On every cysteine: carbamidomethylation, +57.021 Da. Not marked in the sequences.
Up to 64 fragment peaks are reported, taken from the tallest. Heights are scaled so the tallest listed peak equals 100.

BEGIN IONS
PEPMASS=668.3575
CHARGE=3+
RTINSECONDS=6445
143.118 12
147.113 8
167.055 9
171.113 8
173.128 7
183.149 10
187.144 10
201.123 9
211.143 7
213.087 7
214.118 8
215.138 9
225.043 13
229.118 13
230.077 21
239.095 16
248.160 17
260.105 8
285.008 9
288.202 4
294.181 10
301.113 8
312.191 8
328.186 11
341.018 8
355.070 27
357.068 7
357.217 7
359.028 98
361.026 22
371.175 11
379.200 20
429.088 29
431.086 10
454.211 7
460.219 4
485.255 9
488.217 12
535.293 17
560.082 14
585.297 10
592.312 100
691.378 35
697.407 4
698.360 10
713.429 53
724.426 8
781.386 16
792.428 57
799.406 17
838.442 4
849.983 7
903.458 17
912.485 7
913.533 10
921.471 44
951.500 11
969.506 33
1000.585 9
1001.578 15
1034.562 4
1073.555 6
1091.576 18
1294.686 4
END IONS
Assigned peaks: 592.312 [y6] | 792.428 [y8] | 921.471 [y9] | 691.378 [y7] | 969.506 [b9] | 379.200 [y3] | 1091.576 [y11] | 248.160 [y2] | 903.458 [y9-H2O] | 799.406 [b7] | 535.293 [y5] | 781.386 [b7-H2O] | 229.118 [b2] | 488.217 [b4] | 143.118 [int LG-CO] | 328.186 [b3] | 951.500 [b9-H2O] | 371.175 [int CPL] | 183.149 [int PL-CO] | 187.144 [int LT-CO] | 294.181 [int PLT-H2O] | 698.360 [b6] | 215.138 [int LT] | 201.123 [a2] | 214.118 [int VGG] | 312.191 [int PLT] | 171.113 [int LG] | 260.105 [int VC] | 147.113 [y1] | 912.485 [b8] | 211.143 [int PL] | 460.219 [a4] | 838.442 [y16++] | 1034.562 [y10]
Candidate sequences:
- LDVCPLTLGIETVGGVMTK (0.99)
Molecular formula: C87H151N21O28S2 | Calculated mass: 2002.0479 Da | Mass error: +1.4 ppm | Matched intensity: 56% | Cleavages seen: 15 of 18 | Organism: Homo sapiens | Observed mass: 2002.051 Da | Stretches of unproven order: L1-D2, P5-L6, G15-V16

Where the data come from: The sample analysed here came from Homo sapiens. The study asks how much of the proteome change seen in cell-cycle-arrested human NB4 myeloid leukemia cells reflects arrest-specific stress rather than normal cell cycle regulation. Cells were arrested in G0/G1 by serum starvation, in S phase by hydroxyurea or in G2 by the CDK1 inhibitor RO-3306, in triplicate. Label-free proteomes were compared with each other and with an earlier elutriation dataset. The sample: strain: NB4; material: cells; medium: RPMI-1640; method: label-free nanoLC-MS/MS, Q Exactive, Top10 HCD. Ion dissociation was performed by HCD.